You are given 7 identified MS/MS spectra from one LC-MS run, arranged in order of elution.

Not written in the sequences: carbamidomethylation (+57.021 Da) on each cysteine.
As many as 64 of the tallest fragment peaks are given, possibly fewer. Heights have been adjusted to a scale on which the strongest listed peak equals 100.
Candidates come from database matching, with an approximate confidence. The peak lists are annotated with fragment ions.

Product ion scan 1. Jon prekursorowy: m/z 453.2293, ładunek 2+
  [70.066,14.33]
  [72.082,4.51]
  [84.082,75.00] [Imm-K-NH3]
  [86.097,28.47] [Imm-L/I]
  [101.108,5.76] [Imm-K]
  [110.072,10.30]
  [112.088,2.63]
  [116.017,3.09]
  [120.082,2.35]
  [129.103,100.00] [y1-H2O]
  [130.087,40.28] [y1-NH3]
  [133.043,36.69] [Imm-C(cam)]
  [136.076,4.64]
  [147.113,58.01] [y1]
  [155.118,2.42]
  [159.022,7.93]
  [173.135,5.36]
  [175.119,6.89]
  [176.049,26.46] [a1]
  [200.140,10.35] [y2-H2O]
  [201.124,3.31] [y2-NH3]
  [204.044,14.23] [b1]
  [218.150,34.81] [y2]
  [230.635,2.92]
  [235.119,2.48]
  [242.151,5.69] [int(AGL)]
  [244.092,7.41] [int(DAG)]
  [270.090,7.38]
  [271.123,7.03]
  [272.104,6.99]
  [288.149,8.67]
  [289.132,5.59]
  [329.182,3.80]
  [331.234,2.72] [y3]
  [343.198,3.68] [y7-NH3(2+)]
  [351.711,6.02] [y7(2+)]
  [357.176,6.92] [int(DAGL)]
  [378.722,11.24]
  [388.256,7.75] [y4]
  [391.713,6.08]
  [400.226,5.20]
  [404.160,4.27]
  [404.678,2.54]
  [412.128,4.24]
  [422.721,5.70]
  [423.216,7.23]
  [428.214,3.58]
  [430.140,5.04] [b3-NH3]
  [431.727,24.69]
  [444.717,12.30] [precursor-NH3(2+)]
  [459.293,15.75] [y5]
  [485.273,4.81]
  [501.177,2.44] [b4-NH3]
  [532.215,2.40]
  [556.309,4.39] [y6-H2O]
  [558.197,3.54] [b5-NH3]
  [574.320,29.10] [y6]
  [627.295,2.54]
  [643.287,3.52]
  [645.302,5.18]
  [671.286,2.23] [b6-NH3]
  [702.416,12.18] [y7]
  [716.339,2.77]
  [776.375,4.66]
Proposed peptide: (+43.01)-CKDAGLAK
Est. probability: 0.99
Monoisotopic mass: 904.4437 Da
Explained intensity: 73%

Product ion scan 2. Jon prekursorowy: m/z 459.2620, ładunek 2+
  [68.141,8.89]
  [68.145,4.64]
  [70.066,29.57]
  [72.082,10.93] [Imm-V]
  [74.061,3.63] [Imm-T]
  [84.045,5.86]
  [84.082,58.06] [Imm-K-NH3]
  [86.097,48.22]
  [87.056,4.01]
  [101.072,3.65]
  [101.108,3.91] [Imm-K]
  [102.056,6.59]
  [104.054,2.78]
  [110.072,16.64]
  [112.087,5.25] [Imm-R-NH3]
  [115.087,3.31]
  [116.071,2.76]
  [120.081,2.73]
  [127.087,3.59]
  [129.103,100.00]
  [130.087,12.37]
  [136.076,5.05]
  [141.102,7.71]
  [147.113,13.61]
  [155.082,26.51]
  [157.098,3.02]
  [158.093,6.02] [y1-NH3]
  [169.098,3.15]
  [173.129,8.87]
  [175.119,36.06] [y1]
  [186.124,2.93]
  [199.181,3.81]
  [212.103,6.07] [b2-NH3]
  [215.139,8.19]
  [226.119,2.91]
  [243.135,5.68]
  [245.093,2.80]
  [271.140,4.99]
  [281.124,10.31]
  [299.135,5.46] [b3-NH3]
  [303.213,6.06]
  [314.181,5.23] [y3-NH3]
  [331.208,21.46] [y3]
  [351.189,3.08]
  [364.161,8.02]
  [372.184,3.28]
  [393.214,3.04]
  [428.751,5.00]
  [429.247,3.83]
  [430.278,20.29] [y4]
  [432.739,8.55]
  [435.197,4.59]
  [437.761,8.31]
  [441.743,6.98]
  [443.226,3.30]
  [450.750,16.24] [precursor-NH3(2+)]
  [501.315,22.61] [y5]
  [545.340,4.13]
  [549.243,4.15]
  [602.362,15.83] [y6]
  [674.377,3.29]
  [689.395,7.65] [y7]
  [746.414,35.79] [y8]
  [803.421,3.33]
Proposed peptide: (+43.01)-KGSTAVGVR
Est. probability: 0.99
Monoisotopic mass: 916.5090 Da
Explained intensity: 39%

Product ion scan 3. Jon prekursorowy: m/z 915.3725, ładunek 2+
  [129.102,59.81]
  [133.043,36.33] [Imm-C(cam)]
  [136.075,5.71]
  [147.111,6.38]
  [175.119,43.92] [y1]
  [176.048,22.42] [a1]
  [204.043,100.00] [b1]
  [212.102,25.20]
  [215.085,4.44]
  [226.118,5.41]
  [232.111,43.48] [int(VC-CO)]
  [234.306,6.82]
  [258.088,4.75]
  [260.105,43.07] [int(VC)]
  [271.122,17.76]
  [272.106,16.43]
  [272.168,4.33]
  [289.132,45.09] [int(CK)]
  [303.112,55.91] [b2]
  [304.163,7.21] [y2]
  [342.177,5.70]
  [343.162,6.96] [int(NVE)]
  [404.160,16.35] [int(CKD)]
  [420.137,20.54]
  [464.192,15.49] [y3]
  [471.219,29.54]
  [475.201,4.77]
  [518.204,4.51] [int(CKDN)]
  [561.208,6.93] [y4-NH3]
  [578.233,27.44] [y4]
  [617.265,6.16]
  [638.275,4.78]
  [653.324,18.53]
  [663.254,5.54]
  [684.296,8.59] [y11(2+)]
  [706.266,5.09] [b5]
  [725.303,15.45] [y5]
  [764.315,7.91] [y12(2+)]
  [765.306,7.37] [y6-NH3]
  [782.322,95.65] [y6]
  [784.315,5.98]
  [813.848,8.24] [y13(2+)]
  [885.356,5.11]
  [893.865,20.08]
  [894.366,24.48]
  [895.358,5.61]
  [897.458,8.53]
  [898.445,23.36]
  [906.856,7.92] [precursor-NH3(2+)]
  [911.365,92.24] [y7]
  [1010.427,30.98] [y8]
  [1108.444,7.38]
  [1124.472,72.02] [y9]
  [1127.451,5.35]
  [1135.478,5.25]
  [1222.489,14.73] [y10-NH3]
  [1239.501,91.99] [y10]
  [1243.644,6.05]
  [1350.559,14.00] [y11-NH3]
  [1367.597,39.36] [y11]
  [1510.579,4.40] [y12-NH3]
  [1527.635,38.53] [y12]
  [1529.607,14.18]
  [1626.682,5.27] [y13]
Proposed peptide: (+43.01)-CVCKDNVEGFNCER
Est. probability: 0.99
Monoisotopic mass: 1828.7291 Da
Explained intensity: 73%

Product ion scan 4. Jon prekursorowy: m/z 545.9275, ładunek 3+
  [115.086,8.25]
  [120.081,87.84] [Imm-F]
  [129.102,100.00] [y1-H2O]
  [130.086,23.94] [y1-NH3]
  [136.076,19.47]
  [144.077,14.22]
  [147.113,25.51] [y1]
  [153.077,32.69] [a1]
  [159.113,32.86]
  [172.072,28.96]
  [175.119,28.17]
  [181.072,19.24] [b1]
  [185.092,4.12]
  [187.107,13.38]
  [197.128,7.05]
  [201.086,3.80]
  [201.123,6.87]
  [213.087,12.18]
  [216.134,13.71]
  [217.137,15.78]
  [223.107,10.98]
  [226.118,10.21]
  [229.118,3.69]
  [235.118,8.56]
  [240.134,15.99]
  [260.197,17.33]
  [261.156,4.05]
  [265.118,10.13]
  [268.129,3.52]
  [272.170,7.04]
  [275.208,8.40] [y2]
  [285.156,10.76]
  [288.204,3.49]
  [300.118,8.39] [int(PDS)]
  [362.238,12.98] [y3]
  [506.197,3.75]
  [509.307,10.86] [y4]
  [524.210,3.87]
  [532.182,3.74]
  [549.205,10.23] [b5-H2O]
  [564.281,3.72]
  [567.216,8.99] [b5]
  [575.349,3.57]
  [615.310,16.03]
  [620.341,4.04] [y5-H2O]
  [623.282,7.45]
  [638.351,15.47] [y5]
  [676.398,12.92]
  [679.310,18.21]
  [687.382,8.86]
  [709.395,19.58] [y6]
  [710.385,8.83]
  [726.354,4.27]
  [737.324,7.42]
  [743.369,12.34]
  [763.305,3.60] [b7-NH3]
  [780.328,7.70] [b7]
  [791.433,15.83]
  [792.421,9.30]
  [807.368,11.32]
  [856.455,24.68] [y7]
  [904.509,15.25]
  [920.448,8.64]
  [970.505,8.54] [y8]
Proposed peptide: (+43.01)-HPDSSVNFAEFSKK
Est. probability: 0.90
Monoisotopic mass: 1634.7689 Da
Explained intensity: 47%

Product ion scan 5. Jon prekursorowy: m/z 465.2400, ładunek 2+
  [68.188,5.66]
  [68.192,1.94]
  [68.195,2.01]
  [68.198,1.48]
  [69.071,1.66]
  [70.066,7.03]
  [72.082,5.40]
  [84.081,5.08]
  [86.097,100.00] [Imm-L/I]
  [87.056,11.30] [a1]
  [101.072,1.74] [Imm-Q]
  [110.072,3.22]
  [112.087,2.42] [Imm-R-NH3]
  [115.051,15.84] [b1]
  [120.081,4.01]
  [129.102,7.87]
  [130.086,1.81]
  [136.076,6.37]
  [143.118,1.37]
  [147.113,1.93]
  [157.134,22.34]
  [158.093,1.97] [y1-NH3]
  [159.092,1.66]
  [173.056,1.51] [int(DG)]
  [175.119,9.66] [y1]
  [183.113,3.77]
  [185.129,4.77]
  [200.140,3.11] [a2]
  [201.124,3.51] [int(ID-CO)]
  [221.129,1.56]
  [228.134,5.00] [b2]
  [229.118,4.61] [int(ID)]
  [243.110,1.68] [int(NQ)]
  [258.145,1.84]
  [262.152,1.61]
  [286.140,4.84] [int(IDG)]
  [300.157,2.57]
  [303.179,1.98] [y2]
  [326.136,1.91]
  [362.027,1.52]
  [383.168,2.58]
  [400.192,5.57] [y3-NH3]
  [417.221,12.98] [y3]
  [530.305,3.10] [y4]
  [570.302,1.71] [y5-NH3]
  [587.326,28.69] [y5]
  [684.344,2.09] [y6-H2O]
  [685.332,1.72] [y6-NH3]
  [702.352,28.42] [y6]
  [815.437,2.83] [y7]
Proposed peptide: (+43.01)-AIDGINQR
Est. probability: 0.90
Monoisotopic mass: 928.4726 Da
Explained intensity: 71%

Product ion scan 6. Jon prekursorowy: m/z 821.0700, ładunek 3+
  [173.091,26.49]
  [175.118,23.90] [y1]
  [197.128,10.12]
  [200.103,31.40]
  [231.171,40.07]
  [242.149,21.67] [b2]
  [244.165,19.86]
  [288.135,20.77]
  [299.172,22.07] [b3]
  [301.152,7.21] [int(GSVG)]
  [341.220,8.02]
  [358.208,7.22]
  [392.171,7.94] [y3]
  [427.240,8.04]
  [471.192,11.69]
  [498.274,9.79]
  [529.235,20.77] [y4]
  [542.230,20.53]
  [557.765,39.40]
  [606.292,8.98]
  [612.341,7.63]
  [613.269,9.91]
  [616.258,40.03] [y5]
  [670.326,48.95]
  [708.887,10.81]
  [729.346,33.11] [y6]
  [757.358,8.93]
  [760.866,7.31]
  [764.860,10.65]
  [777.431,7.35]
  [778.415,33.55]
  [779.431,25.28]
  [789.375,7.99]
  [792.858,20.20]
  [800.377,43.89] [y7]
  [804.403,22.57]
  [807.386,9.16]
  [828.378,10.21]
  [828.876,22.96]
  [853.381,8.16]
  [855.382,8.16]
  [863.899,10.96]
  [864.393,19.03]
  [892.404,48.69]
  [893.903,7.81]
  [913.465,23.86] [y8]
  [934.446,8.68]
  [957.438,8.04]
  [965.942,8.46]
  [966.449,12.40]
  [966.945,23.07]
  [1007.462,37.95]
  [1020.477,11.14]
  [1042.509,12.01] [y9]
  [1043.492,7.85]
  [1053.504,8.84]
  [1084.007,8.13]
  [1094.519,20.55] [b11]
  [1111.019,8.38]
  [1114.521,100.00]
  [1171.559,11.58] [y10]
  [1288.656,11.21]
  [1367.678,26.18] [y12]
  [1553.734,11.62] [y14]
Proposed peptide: (+43.01)-VVGSVGQHTGEPVEELALSHCGR
Est. probability: 0.99
Monoisotopic mass: 2460.1816 Da
Explained intensity: 27%

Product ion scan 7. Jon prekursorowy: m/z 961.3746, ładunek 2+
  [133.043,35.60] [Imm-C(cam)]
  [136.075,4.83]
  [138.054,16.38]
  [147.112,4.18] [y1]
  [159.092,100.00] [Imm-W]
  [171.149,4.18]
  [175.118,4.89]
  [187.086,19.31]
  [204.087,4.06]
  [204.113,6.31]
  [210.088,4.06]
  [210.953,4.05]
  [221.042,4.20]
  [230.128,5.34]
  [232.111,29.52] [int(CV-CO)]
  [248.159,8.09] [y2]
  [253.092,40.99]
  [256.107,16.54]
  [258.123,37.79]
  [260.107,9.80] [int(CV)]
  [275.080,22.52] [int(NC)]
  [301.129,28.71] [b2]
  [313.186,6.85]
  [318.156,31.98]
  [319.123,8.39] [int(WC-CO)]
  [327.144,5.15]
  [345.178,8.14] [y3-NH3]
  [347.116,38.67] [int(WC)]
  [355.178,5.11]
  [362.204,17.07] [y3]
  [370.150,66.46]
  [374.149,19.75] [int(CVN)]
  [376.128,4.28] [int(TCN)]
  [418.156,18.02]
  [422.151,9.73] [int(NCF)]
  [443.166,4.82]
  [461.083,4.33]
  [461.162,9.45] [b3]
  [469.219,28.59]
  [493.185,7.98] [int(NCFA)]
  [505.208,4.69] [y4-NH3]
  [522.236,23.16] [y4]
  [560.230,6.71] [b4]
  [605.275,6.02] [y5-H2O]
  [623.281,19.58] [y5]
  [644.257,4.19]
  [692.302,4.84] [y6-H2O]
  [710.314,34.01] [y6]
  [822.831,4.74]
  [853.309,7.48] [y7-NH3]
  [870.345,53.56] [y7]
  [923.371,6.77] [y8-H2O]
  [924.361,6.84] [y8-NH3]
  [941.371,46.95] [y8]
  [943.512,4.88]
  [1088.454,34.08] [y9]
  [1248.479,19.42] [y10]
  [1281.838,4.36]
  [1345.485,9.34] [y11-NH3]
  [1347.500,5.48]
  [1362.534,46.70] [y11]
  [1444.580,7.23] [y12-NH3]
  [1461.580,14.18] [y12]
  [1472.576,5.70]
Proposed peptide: (+43.01)-AWCVNCFACSTCNTK
Est. probability: 0.99
Monoisotopic mass: 1920.7375 Da
Explained intensity: 66%

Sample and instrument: Material from Homo sapiens was analysed. The proteins had been digested by trypsin. For these spectra the fragmentation method was HCD.